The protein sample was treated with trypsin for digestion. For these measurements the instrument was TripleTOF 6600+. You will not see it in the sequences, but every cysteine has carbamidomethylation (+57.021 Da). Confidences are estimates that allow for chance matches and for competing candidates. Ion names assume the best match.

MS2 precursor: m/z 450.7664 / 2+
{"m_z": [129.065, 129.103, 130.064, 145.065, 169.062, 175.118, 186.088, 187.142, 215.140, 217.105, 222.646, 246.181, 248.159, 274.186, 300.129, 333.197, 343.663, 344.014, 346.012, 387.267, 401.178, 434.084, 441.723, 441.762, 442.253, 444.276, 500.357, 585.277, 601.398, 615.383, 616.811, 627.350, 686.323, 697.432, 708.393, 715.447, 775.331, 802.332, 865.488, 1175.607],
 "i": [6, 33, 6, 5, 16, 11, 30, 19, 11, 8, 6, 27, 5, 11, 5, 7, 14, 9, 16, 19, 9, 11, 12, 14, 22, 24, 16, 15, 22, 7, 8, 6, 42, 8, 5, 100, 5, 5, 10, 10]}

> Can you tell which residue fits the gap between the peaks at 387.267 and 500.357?
The spacing comes out at 113.090. That corresponds to leucine or isoleucine (L/I), residue mass 113.084.

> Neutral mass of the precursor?
Mass (neutral) 899.518 Da, computed as (m/z − 1.00728) × 2.

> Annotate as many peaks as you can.
y1+ (175.118) | y2+ (274.186) | y3+ (387.267) | y4+ (500.357) | y5+ (601.398) | y6+ (715.447) | b2+ (186.088) | b3+ (300.129) | b4+ (401.178) | b6+ (627.350) | y6-H2O+ (697.432) | b2-NH3+ (169.062) | b7-H2O+ (708.393) | parent-H2O++ (441.762) | parent-NH3++ (442.253) | TL-CO internal (187.142) | TL internal (215.140)

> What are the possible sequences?
GQNTLIVR - almost certain

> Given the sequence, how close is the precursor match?
By calculation the m/z is 450.7667, which means an error of -0.7 ppm.